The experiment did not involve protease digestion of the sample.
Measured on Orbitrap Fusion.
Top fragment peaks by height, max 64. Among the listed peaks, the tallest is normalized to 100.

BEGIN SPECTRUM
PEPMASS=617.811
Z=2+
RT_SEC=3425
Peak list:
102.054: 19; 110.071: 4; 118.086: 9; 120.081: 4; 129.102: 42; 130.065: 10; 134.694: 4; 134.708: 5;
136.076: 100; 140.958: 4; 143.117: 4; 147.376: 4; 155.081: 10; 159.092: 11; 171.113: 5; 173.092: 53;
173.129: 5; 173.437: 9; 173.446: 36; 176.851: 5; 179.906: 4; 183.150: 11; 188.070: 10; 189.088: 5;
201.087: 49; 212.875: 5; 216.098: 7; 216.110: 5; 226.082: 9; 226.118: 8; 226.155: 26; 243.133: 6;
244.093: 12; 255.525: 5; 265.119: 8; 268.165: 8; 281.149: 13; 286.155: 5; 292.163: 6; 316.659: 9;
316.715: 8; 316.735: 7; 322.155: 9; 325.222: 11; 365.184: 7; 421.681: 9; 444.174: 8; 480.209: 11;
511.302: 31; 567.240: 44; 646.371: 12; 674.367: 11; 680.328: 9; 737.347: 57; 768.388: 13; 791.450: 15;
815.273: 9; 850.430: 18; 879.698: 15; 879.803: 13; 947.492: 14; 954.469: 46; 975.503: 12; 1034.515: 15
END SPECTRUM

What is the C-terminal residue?
V, that is, valine.

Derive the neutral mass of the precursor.
1233.607 Da, which is the difference m/z − 1.00728 multiplied by 2.

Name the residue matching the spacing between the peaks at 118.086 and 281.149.
Gap of 163.063 observed, consistent with residue mass 163.063 for tyrosine (Y).

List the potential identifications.
AENEPKVWYV (secure, 99%)

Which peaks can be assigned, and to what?
102.054 → immonium E
118.086 → y1
136.076 → immonium Y
159.092 → immonium W
173.092 → a2
201.087 → b2
281.149 → y2
325.222 → internal PKV
444.174 → b4
511.302 → internal PKVW
674.367 → internal PKVWY
768.388 → b7
791.450 → y6
954.469 → b8
1034.515 → y8

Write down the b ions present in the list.
b2, b4, b7 and b8.